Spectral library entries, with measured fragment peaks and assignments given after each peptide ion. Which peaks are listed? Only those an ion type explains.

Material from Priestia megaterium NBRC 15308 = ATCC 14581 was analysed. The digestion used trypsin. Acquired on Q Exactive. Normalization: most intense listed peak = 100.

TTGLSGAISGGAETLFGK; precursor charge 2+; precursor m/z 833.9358
120.080 26 imm F
129.066 23 GA internal
129.102 32 y1-H2O+
130.086 41 y1-NH3+
147.112 17 y1+
175.107 18 a2+
183.113 25 LS-H2O internal
185.091 64 b2-H2O+
185.129 10 AI internal
186.124 10 y2-H2O+
201.123 8 LS internal
203.103 17 b2+
204.134 32 y2+
242.114 100 b3-H2O+
242.149 13 GAI internal
258.145 8 GLS internal
260.125 17 b3+
351.200 58 y3+
464.288 24 y4+
565.333 38 y5+
570.286 17 b7-H2O+
879.454 26 y9+
966.487 65 y10+
1207.629 17 y13+
Estimated probability: 0.99

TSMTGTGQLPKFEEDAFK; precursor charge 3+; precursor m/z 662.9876
141.066 5 TG-H2O internal
147.113 34 y1+
159.076 9 TG internal
161.092 37 a2+
171.076 8 b2-H2O+
186.087 17 GQ internal
189.087 25 b2+
205.100 8 MT-CO internal
226.154 22 PK internal
233.095 13 MT internal
276.170 4 y2-H2O+
277.118 8 FE internal
287.134 11 TGQ internal
294.181 26 y2+
302.117 19 b3-H2O+
365.218 23 y3+
480.243 9 y4+
507.251 6 y8++
609.285 13 y5+
720.315 5 y6-H2O+
746.338 22 PKFEED internal
834.416 8 y15++
885.394 38 y7+
1092.544 7 y9-H2O+
1110.546 100 y9+
1223.639 6 y10+
1566.776 17 y14+
Estimated probability: 0.99

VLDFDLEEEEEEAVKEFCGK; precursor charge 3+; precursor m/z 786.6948
185.165 100 a2+
186.124 6 y2-H2O+
201.123 22 LD-CO internal
204.134 12 y2+
213.160 34 b2+
215.139 8 LE-CO internal
229.118 20 LD internal
231.098 4 EE-CO internal
235.107 39 DF-CO internal
241.081 30 EE-H2O internal
243.133 13 LE internal
259.092 28 EE internal
263.102 37 DF internal
307.143 19 y3+
312.119 4 EEA-H2O internal
328.187 28 b3+
330.130 7 EEA internal
358.161 9 DLE internal
370.124 18 EEE-H2O internal
372.178 5 LEE internal
376.187 7 LDF internal
378.129 53 DFD internal
388.136 14 EEE internal
454.212 34 y4+
491.214 10 LDFD internal
508.225 6 KEFC internal
565.245 16 y5-H2O+
583.256 36 y5+
693.342 12 y6-H2O+
711.348 47 y6+
810.415 24 y7+
881.456 29 y8+
992.487 4 y9-H2O+
1010.494 19 y9+
1121.533 6 y10-H2O+
1139.539 19 y10+
1268.585 18 y11+
1379.616 8 y12-H2O+
1397.617 8 y12+
1508.656 15 y13-H2O+
1526.662 16 y13+
1637.697 11 y14-H2O+
1655.700 10 y14+
1768.789 9 y15+
Estimated probability: 0.99